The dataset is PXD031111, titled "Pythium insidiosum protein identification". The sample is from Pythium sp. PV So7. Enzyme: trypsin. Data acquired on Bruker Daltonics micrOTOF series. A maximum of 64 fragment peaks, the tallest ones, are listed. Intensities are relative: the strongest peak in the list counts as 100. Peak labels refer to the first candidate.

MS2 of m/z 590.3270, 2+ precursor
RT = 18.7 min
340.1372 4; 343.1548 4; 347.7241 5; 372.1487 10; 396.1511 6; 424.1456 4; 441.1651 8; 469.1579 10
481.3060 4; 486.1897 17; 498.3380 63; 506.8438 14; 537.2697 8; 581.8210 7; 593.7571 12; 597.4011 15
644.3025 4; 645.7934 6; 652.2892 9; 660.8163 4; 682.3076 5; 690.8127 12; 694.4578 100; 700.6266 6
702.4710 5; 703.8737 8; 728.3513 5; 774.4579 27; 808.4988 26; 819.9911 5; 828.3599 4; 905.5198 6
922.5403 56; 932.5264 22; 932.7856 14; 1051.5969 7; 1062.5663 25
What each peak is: 498.3380 (y4), 597.4011 (y5 +V), 694.4578 (y6 +P), 808.4988 (y7 +N), 922.5403 (y8 +N), 1051.5969 (y9 +E), 372.1487 (b3 +(cam)-AEN), 486.1897 (b4 +N), 682.3076 (b6 +PV), 481.3060 (y4-NH3), 905.5198 (y8-NH3), 469.1579 (b4-NH3)
Peptide candidates: {"(cam)-AENNPVPLIR": "likely"}